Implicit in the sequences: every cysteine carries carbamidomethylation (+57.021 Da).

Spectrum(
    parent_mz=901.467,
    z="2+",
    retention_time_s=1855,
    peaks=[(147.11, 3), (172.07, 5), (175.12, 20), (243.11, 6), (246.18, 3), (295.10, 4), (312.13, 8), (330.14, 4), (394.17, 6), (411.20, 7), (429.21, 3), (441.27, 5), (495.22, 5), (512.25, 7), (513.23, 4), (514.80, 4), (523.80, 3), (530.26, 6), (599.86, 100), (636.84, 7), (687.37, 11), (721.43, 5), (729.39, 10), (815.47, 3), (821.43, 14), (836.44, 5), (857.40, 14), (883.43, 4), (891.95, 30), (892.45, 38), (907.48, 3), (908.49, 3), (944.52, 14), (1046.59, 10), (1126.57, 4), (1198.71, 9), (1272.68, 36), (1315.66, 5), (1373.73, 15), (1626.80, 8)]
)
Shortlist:
#1 GNASVTPEPIDKEAFVK [0.99]
Formula: C80H128N20O27
Explained intensity: 41%
Cleavages seen: 10 of 16
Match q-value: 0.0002
Fragment annotation: y1+ (147.11), y2+ (246.18), y6+ (721.43), y7+ (836.44), y9+ (1046.59), y9++ (523.80), y11+ (1272.68), y11++ (636.84), y12+ (1373.73), y12++ (687.37), b2+ (172.07), b3+ (243.11), b4+ (330.14), b5+ (429.21), b6+ (530.26), b4-H2O+ (312.13), b5-H2O+ (411.20), b6-H2O+ (512.25), b6-NH3+ (513.23), precursor-H2O++ (892.45)

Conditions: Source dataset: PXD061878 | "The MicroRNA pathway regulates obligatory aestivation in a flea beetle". The specimen is from Psylliodes chrysocephalus. Recorded for this sample: material: whole body, adult females (pool of 4). Digestion enzyme: trypsin. Note that the data were acquired on Q Exactive with HCD fragmentation.